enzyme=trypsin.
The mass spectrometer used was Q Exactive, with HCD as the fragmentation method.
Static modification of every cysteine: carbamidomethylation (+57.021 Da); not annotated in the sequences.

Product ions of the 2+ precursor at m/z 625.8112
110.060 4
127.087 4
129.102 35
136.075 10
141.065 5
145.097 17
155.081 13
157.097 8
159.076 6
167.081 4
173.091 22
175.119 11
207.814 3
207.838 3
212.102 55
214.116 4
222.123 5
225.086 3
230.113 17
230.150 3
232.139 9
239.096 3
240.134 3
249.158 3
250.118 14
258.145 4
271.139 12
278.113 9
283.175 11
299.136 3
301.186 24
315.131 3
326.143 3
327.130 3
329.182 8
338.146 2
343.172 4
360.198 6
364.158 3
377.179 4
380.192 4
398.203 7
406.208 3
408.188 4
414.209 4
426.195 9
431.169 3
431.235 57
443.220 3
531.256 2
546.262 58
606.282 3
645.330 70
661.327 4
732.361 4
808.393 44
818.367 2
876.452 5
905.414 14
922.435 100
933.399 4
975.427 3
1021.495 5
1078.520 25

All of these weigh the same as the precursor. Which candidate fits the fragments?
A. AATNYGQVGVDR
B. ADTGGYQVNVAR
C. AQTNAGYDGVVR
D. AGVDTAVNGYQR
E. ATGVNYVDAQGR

Chosen: E (ATGVNYVDAQGR).

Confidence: very high, 99%
What each peak is: 129.102 is GV-CO internal, 136.075 is immonium Y, 141.065 is TG-H2O internal, 145.097 is a2, 155.081 is b2-H2O, 157.097 is GV internal, 159.076 is TG internal, 173.091 is b2, 175.119 is y1, 212.102 is b3-H2O, 214.116 is VN internal, 230.113 is b3, 232.139 is y2, 240.134 is TGV-H2O internal, 250.118 is NY-CO internal, 258.145 is TGV internal, 271.139 is GVN internal, 278.113 is NY internal, 301.186 is a4, 315.131 is DAQ internal, 329.182 is b4, 343.172 is y3-NH3, 360.198 is y3, 377.179 is VNY internal, 414.209 is y4-NH3, 426.195 is b5-NH3, 431.235 is y4, 443.220 is b5, 531.256 is y10-NH3²⁺, 546.262 is y5, 606.282 is b6, 645.330 is y6, 808.393 is y7, 905.414 is y8-NH3, 922.435 is y8, 1021.495 is y9, 1078.520 is y10